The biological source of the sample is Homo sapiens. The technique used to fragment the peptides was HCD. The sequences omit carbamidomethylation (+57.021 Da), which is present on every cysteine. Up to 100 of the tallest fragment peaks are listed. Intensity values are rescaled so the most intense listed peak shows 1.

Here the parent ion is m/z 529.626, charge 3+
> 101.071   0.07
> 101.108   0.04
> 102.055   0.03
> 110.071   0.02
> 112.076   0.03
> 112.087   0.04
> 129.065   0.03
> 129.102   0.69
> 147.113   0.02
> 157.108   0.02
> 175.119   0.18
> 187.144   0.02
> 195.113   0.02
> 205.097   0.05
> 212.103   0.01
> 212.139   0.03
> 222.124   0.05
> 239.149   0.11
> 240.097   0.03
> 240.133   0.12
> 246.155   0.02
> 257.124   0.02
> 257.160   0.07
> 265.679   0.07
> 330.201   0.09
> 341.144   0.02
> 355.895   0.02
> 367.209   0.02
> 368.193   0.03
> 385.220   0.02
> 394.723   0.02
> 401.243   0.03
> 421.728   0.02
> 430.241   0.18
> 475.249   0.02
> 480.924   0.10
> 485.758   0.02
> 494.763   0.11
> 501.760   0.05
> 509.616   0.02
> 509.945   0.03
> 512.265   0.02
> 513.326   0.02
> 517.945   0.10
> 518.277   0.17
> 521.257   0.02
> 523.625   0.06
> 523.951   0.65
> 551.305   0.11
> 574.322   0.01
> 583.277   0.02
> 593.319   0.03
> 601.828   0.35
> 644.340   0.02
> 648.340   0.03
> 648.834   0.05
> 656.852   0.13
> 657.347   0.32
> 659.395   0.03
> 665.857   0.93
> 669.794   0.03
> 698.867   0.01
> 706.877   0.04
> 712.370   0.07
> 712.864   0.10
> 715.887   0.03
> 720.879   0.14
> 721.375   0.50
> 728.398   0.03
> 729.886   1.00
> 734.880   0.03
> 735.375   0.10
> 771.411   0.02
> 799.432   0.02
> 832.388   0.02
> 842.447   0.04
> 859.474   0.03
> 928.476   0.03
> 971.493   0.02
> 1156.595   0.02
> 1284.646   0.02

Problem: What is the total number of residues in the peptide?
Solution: 13 amino acid residues.

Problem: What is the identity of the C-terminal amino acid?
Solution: Arginine (R)

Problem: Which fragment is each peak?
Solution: {"y12^2": 729.886, "y11^2": 665.857, "precursor-17^3": 523.951, "y12-17^2": 721.375, "y10^2": 601.828, "y11-17^2": 657.347, "y1": 175.119, "y7^2": 430.241, "y12-18^2": 720.879, "y11-18^2": 656.852, "b2-17": 240.133, "y9^2": 551.305, "b2-18": 239.149, "y8^2": 494.763, "y5^2": 330.201, "y4^2": 265.679, "imm(Q)": 101.071, "b2": 257.160, "precursor-18^3": 523.625, "b12^2": 706.877, "a1": 101.108, "imm(R-17)": 112.087, "y7-17": 842.447, "b6": 728.398, "imm(E)": 102.055, "y10-17^2": 593.319, "b8": 928.476, "b3-17": 368.193, "y7": 859.474, "y5": 659.395, "y1-18": 157.108, "int QQ": 257.124, "b3": 385.220, "y4-17": 513.326, "y6-17": 771.411, "y8-17": 971.493, "y7-17^2": 421.728, "y8-18^2": 485.758, "b7": 799.432, "b3-18": 367.209, "y6^2": 394.723}

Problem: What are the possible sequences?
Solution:
* KQQTLEAEEAKRR	99%